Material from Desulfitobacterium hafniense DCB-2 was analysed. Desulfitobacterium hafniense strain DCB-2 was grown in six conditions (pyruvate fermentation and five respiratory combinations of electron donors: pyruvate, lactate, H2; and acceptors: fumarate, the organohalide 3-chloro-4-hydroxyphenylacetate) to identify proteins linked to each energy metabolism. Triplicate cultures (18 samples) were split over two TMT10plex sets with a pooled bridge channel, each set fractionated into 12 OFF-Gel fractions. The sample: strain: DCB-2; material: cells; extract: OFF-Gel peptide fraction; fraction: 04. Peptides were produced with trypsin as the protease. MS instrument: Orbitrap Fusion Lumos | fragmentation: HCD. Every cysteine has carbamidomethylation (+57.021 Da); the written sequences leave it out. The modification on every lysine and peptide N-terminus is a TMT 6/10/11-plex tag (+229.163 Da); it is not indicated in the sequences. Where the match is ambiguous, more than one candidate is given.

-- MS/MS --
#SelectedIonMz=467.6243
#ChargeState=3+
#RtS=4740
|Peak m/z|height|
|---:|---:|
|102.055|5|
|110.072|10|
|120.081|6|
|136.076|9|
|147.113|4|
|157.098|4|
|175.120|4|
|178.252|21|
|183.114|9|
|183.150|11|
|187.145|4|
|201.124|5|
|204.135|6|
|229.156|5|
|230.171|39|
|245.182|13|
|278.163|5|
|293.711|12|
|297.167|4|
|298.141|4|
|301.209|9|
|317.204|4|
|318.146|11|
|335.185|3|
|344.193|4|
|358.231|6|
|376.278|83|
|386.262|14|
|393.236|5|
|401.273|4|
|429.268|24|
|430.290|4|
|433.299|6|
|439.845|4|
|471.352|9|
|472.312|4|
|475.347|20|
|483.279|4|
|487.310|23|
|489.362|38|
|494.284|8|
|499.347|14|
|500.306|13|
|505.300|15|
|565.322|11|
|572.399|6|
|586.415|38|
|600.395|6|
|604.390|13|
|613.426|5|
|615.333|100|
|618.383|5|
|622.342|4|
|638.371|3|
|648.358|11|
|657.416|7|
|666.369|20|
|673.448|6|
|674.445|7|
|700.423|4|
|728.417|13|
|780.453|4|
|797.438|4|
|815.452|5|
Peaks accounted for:
| m/z | ion |
|---|---|
| 376.278 | y1 |
| 489.362 | y2 |
| 245.182 | y2++ |
| 586.415 | y3 |
| 293.711 | y3++ |
| 673.448 | y4 |
| 301.209 | b1 |
| 429.268 | b2 |
| 500.306 | b3 |
| 615.333 | b4 |
| 728.417 | b5 |
| 815.452 | b6 |
| 471.352 | y2-H2O |
| 483.279 | b3-NH3 |
| 797.438 | b6-H2O |
| 401.273 | a2 |
| 472.312 | a3 |
| 700.423 | a5 |
| 183.114 | int LS-H2O |
| 201.124 | int LS |
| 230.171 | tag ion |
Ranked matches: {"AQADLSPLK": "99%"}
Mods: only the fixed ones
Formula: C57[13C]8H111N13[15N]2O18
Monoisotopic mass: 1399.8441 Da
Matched intensity: 56%
Backbone bonds with an ion: 8 of 8
From protein: UDP-3-O-(3-hydroxymyristoyl)-like protein (Dhaf_4502, B8FWK5)
Position in protein: 148-156
Residues whose order the peaks leave open: none